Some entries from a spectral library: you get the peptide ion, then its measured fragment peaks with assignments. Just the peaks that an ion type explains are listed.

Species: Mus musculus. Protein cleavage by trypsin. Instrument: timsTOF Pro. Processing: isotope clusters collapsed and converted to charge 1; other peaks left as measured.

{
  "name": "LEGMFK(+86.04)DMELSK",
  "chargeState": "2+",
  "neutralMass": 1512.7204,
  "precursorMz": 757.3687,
  "ms2": {"300.16": [3, "b3"], "431.20": [1, "b4"], "578.26": [2, "b5"], "607.31": [1, "y5"], "722.34": [8, "y6"], "792.39": [3, "b6"], "907.43": [1, "b7"], "936.47": [8, "y7"], "1083.54": [7, "y8"], "1214.58": [2, "y9"], "1271.60": [9, "y10"], "1400.64": [7, "y11"], "1513.73": [100, "precursor"]}
}
How sure: 0.90

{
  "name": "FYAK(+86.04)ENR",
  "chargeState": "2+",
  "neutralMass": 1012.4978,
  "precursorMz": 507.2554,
  "ms2": {"283.14": [14, "a2"], "289.16": [1, "y2"], "311.14": [8, "b2"], "382.18": [3, "b3"], "418.20": [8, "y3"], "568.31": [1, "a4"], "596.31": [3, "b4"], "632.34": [23, "y4"], "685.36": [3, "y5-H2O"], "686.35": [3, "y5-NH3"], "703.37": [100, "y5"], "725.35": [3, "b5"], "849.41": [1, "y6-NH3"], "866.44": [28, "y6"], "1013.50": [78, "precursor"]}
}
How sure: 0.90